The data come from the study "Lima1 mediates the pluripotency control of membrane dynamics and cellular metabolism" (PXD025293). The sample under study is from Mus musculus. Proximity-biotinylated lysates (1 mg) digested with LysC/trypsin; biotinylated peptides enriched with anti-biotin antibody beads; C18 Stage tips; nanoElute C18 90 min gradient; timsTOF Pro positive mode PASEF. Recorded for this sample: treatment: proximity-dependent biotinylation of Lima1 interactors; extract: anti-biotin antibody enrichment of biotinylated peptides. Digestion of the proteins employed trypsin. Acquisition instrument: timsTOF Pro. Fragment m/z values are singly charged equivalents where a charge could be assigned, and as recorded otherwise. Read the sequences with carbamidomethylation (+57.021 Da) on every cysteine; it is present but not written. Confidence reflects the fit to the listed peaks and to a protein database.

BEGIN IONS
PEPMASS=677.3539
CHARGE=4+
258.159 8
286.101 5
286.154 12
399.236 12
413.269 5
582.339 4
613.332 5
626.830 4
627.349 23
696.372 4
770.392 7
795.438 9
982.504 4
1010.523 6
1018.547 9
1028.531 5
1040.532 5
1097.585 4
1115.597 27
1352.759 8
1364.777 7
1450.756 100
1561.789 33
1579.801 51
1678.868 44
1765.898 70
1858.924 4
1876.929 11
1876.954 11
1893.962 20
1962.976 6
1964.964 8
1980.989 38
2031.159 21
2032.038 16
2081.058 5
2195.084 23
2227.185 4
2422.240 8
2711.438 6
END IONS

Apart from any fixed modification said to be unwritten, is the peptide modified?
No reportable modification.

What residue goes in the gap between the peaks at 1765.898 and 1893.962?
The residue matching the gap of 128.064 is glutamine (Q), residue mass 128.059.

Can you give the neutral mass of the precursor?
2705.386 Da. Working: subtract the proton mass 1.00728 from the m/z, then multiply by 4.

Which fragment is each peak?
582.339 y4; 1018.547 y8; 1115.597 y9; 626.830 y10^2+; 1450.756 y12; 1579.801 y13; 1678.868 y14; 1765.898 y15; 1893.962 y16; 1980.989 y17; 1040.532 y18^2+; 2195.084 y19; 286.154 b2; 399.236 b3; 627.349 b5; 1028.531 b9; 1097.585 y9-H2O; 1561.789 y13-H2O; 1876.929 y16-NH3; 1962.976 y17-H2O; 795.438 b7-H2O; 1010.523 b9-H2O; 258.159 a2

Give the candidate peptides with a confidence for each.
* VWLIDVSQSVEPTHPHGLEFLFR (confidence 99%)

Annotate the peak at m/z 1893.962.
The ion y16 accounts for m/z 1893.962: the last 16 residues (QSVEPTHPHGLEFLFR), charge 1+.

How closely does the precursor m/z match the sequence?
Theoretical m/z 677.3564; mass error -3.7 ppm.